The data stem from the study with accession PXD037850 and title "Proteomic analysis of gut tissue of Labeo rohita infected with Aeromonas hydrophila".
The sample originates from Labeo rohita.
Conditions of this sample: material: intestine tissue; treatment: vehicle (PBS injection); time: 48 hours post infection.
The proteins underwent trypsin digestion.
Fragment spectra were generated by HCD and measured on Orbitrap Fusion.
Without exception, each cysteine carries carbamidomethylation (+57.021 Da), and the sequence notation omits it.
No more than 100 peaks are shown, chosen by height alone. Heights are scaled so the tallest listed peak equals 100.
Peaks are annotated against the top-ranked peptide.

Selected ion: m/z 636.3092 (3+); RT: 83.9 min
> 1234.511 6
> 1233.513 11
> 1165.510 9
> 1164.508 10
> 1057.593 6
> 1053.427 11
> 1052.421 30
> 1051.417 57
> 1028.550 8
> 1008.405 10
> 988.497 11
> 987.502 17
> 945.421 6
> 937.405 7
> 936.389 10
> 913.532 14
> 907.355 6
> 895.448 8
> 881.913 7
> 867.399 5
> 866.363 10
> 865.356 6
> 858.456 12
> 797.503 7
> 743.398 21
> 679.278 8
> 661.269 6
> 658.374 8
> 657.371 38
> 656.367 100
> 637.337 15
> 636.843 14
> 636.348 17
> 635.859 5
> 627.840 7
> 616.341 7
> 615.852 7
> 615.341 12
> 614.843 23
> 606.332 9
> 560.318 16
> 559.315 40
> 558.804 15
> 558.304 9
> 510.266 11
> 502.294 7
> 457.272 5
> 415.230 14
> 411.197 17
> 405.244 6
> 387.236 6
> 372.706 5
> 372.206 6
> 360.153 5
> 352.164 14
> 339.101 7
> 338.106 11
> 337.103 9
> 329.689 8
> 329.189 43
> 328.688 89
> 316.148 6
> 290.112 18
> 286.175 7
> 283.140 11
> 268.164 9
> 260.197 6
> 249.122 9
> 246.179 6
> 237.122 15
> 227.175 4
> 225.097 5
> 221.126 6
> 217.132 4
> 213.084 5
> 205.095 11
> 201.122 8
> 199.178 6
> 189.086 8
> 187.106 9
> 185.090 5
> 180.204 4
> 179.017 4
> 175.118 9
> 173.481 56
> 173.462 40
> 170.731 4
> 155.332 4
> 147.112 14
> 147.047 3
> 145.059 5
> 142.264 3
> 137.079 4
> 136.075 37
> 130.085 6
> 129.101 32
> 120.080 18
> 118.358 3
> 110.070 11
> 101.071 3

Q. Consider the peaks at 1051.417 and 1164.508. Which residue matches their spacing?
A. The spacing of 113.091 matches leucine or isoleucine (L/I), whose residue mass is 113.084.

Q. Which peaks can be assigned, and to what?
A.
656.37 → y7
328.69 → y7²⁺
1051.42 → b8
329.19 → y7²⁺ M+1
559.32 → y6
657.37 → y7 M+1
136.08 → imm Y
129.10 → y1-H2O
1052.42 → b8 M+1
743.40 → y8
290.11 → b2-H2O
120.08 → imm F
411.20 → internal-PGGAQ
560.32 → y6 M+1
147.11 → y1
283.14 → internal-PGGA
510.27 → internal-PGGAQV
1053.43 → b8 M+2
110.07 → imm H
1233.51 → b10-H2O
1164.51 → b9
936.39 → b7
1165.51 → b9 M+1
658.37 → y7 M+2
329.69 → y7²⁺ M+2
201.12 → internal-LS
679.28 → b5
502.29 → y5
1234.51 → b10-H2O M+1
661.27 → b5-H2O
865.36 → b6
130.09 → y1-NH3
372.21 → y8²⁺
246.18 → y2
316.15 → internal-DLS
225.10 → internal-SH
145.06 → b1
372.71 → y8²⁺ M+1
185.09 → internal-SP
137.08 → imm Y M+1
101.07 → imm Q

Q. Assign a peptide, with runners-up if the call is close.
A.
- (+43.01)-TYFSHWADLSPGGAQVK, 0.90

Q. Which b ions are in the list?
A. b1, b5, b6, b7, b8 and b9.

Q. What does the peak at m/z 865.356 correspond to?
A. Peak m/z 865.356 -> b6: the first 6 residues (TYFSHW), charge 1+.